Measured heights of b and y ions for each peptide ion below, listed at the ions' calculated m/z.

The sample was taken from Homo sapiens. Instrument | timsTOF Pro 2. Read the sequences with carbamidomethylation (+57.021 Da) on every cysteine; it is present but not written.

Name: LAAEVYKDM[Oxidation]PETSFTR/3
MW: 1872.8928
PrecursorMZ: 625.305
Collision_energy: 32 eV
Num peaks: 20
256.166 37 b3
385.208 21 b4
423.235 58 y3
484.277 39 b5
510.267 31 y4
519.252 14 b9++
611.315 100 y5
614.287 27 y10++
695.819 65 y11++
740.357 36 y6
745.353 3 y12++
809.875 35 y13++
837.410 44 y7
845.393 60 y14++
880.912 44 y15++
890.462 21 b8
984.445 37 y8
1099.472 33 y9
1227.567 47 y10
1390.631 15 y11

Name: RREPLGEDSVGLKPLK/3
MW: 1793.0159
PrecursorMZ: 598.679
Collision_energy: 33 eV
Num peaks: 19
260.197 45 y2
313.210 33 b2
355.209 28 b6++
357.250 41 y3
477.244 46 b8++
520.760 46 b9++
570.294 38 b10++
598.429 9 y5
598.805 26 b11++
655.347 44 b12++
655.450 21 y6
676.893 24 y13++
719.394 100 b13++
754.519 5 y7
824.462 36 b15++
838.453 21 b7
841.551 32 y8
956.578 17 y9
1139.580 22 b10

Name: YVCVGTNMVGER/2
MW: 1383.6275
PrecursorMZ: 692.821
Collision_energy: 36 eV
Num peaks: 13
361.183 46 y3
423.170 66 b3
460.251 53 y4
522.238 100 b4
579.260 21 b5
591.292 54 y5
680.307 54 b6
705.335 58 y6
806.383 62 y7
863.404 76 y8
962.472 49 y9
1122.503 32 y10
1221.571 42 y11